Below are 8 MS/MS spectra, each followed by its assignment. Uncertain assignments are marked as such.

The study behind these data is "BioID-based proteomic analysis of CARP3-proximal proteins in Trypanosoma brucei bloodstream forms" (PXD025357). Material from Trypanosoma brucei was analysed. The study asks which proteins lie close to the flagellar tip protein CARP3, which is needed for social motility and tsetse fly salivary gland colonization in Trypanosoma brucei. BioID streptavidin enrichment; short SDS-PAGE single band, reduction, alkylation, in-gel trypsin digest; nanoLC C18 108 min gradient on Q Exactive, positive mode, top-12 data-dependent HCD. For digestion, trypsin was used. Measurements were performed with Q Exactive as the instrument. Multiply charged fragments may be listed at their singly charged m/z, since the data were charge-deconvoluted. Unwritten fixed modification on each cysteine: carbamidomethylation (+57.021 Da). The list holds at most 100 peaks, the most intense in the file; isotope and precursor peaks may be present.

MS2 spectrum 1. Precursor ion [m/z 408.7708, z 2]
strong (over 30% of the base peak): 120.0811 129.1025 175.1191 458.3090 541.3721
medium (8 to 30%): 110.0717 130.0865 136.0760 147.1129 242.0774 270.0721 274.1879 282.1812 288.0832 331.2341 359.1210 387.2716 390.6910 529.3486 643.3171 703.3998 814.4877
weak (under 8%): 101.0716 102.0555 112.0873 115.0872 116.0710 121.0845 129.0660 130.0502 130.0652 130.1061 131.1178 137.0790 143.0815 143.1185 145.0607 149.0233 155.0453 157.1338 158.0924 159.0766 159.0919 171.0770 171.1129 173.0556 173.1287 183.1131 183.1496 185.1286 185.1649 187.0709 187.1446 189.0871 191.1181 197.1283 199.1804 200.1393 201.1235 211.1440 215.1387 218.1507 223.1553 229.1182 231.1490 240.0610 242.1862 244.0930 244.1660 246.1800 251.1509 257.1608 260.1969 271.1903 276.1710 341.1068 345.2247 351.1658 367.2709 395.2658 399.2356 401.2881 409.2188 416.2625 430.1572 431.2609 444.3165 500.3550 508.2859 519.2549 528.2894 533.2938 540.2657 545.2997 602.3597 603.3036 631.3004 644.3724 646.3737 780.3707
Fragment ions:
147.1129,y1
260.1969,y2
331.2341,y3
444.3165,y4
541.3721,y5
271.1903,y5^2
276.1710,b2
129.1025,y1-18
130.0865,y1-17
242.1862,y2-18
345.2247,a3
282.1812,internal-PLA
395.2658,internal-PLAI
120.0811,imm. F
121.0845,imm. F M+1
Call: FKPLAIK [55%]; KFPLLAK [10%]

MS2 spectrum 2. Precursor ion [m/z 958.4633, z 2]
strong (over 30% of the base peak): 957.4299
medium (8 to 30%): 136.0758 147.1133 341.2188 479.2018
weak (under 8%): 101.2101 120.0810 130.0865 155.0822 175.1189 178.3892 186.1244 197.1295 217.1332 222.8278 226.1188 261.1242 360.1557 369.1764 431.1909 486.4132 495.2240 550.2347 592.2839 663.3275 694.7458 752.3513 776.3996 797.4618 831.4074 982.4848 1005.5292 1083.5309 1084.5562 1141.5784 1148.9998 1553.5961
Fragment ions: no assignments
Call: not identified

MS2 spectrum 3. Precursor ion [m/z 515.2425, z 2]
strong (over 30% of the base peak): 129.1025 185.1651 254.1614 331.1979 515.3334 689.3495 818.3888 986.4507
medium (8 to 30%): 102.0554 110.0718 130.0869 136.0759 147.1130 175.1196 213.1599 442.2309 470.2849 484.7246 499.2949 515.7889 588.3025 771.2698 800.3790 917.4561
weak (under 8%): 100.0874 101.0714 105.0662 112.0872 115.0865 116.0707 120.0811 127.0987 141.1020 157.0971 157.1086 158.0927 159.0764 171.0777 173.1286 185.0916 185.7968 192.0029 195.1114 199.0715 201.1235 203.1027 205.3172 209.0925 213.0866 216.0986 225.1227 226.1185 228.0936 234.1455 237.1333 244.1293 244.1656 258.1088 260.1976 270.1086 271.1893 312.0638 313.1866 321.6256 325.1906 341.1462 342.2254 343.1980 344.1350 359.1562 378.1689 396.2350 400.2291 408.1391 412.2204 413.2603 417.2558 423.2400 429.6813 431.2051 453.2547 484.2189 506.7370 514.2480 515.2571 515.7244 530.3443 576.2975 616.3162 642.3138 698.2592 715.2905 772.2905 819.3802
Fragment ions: no assignments
Call: unassigned

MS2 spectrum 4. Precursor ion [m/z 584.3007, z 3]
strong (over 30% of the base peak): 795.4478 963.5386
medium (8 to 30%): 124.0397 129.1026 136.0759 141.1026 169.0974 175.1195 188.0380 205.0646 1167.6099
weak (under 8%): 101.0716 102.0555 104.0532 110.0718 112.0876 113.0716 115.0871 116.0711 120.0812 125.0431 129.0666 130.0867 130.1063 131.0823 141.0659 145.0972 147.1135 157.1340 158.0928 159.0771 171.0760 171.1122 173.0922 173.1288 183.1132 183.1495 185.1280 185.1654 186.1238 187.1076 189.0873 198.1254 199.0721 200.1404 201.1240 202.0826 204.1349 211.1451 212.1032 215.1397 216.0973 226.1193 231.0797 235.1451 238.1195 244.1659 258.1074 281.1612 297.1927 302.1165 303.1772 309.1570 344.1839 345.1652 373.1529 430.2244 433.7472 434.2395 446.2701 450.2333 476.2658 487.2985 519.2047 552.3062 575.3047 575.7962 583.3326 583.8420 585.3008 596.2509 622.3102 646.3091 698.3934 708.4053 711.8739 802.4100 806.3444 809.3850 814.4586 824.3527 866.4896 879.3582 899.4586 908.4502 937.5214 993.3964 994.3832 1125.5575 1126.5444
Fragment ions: no assignments
Call: unassigned

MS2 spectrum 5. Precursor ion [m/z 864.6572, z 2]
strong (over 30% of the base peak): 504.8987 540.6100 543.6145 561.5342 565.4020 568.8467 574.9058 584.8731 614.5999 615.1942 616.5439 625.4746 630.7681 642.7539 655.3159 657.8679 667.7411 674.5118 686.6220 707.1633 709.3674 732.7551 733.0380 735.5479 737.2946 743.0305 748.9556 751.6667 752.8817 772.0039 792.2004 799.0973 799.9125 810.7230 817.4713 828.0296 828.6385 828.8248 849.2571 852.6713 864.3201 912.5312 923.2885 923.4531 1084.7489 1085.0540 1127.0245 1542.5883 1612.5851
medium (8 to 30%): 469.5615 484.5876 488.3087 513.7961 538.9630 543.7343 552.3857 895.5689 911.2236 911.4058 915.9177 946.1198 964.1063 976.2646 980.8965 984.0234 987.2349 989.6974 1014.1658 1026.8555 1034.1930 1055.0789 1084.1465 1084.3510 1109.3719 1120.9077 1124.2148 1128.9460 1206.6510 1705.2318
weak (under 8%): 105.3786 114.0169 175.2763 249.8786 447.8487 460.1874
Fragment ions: no assignments
Call: not identified

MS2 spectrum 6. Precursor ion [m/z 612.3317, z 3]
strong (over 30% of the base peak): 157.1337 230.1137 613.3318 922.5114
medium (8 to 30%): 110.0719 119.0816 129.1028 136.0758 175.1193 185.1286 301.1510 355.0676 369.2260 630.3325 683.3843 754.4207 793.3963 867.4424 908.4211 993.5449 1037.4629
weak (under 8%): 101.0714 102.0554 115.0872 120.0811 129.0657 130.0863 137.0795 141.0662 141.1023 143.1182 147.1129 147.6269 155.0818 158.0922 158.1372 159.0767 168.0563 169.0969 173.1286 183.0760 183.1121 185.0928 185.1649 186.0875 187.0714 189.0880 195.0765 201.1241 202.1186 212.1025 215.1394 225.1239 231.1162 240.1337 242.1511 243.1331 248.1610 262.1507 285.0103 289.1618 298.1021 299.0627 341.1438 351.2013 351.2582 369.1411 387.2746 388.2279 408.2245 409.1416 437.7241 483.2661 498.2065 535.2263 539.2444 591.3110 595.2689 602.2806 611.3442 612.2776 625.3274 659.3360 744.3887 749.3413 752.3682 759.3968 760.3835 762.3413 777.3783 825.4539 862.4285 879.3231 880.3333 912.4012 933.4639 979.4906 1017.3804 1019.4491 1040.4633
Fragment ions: no assignments
Call: unidentified

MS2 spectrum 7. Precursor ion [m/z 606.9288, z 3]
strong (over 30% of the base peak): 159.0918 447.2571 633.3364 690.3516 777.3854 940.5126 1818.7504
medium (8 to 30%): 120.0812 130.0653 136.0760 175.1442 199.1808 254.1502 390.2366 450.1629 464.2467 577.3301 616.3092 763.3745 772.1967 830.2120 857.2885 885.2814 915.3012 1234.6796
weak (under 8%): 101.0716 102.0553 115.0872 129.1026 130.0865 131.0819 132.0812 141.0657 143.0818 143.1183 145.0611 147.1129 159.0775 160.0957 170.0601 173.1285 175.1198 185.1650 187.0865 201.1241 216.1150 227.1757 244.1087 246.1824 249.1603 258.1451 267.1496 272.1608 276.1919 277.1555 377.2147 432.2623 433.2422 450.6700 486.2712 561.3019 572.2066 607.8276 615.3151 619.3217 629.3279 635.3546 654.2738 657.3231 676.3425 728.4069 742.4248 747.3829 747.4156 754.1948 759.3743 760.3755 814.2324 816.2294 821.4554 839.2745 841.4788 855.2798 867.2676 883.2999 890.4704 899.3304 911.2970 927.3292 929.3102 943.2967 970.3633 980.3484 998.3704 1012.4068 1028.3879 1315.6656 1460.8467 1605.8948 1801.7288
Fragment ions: no assignments
Call: unknown

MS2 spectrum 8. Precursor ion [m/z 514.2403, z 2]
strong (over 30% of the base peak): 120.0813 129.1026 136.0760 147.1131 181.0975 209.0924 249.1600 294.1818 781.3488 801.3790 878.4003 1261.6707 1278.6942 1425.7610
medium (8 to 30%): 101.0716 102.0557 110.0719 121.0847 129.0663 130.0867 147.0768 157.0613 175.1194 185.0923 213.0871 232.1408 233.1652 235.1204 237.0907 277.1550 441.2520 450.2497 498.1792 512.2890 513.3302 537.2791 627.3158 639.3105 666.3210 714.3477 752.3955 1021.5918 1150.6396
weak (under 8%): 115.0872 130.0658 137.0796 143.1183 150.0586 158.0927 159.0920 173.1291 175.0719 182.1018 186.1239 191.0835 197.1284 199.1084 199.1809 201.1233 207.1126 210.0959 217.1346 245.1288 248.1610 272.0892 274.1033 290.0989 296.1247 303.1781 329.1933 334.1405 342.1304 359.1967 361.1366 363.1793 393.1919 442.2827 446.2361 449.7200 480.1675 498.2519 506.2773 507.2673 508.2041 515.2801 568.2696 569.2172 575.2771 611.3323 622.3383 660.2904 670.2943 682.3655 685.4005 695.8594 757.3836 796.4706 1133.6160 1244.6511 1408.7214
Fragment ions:
147.1131,y1
294.1818,y2
441.2520,y3
512.2890,y4
627.3158,y5
714.3477,y6
801.3790,y7
449.7200,y8^2
129.1026,y1-18
130.0867,y1-17
277.1550,y2-17
209.0924,b2-18
296.1247,b3-18
498.1792,b5-18
569.2172,b6-18
102.0557,a1
199.1084,a2
272.0892,internal-SSD-18
274.1033,internal-SDA
290.0989,internal-SSD
334.1405,internal-DAF
361.1366,internal-SSDA
120.0813,imm. F
121.0847,imm. F M+1
210.0959,b2-18 M+1
Call: EPSSDAFFK [99%]
Theoretical neutral mass: 1026.4658 Da
Precursor error: +0.2 ppm